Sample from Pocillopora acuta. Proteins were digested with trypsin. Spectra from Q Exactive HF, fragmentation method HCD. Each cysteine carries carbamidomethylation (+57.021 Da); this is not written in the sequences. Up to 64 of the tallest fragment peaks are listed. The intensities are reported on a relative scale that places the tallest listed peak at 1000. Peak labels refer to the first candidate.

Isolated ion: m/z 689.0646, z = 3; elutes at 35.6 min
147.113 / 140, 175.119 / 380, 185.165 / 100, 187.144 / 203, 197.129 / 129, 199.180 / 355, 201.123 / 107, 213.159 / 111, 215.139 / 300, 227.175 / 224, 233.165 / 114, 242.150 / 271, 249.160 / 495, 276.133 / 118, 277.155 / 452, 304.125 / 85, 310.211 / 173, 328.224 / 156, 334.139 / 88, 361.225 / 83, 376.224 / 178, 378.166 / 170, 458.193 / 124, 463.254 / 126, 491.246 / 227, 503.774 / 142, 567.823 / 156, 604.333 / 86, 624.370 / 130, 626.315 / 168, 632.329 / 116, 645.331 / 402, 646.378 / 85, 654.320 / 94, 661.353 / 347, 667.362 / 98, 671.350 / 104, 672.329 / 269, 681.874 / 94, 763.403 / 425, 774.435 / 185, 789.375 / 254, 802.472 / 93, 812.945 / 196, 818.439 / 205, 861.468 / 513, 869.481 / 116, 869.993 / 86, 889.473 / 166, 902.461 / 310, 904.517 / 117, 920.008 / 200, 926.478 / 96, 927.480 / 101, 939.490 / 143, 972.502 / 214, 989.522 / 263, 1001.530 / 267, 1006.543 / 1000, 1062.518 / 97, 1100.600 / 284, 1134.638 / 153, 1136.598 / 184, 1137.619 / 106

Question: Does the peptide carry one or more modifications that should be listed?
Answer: Nope.

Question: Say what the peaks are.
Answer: {"y1": 175.119, "a2": 199.180, "b2": 227.175, "b3-H2O": 310.211, "b3": 328.224, "int(LVY)": 376.224, "int(VYD)": 378.166, "int(LVYD)": 491.246, "y8++": 503.774, "y9++": 567.823, "y10++": 624.370, "y5": 667.362, "y11++": 681.874, "y12++": 763.403, "y13++": 812.945, "y14++": 869.481, "y15++": 920.008, "y8-NH3": 989.522, "y8": 1006.543, "y9": 1134.638}

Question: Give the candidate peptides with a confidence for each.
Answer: LLTLVYDIKPELHQNLR (prob. 0.99)

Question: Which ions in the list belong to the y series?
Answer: y1, y5, y8, y9, y10, y11, y12, y13, y14 and y15.

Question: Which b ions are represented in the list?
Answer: b2 and b3.

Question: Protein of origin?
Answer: V-type proton ATPase subunit G (pdam_00020961, A0A3M6TYZ4, Pocillopora damicornis), residues 99 to 115; number of other genes with the same peptide: 1.